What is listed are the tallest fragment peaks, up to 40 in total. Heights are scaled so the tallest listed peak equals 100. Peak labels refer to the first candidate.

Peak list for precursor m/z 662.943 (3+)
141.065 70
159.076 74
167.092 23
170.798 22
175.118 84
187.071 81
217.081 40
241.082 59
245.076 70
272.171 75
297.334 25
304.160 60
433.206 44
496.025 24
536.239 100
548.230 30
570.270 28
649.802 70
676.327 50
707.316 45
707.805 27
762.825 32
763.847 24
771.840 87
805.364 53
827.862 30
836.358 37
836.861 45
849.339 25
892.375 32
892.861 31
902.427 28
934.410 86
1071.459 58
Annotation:
y(1) 175.118
y(2) 304.160
y(3) 433.206
y(4) 548.230
y(5) 676.327
y(6) 805.364
y(7) 934.410
y(8) 1071.459
y(8)^2 536.239
y(10)^2 649.802
y(11)^2 707.316
y(12)^2 771.840
y(13)^2 836.358
b(2) 187.071
y(12)-18^2 762.825
y(14)-17^2 892.375
a(2) 159.076
int. DE-28 217.081
int. DE 245.076
y(13)^2 M+1 836.861
Best match: ADEEEN[Deamidated]NLHEEKDEER
Posterior probability: 0.95
PTMs: deamidation on N6 | Molecular formula: C78H119N23O38 | Explained intensity: 70% | Bonds covered: 13 of 15 | Protein match: Formate dehydrogenase-O iron-sulfur subunit (fdoH, P0AAJ5) | Residues: 284-299 | Taxon: Escherichia coli | Neutral mass: 1985.807 Da | Order taken from the database: A1-D2, N7-L8

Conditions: Sample from Escherichia coli. Protein cleavage by trypsin. The measurements used Q Exactive as the mass spectrometer and HCD for fragmentation.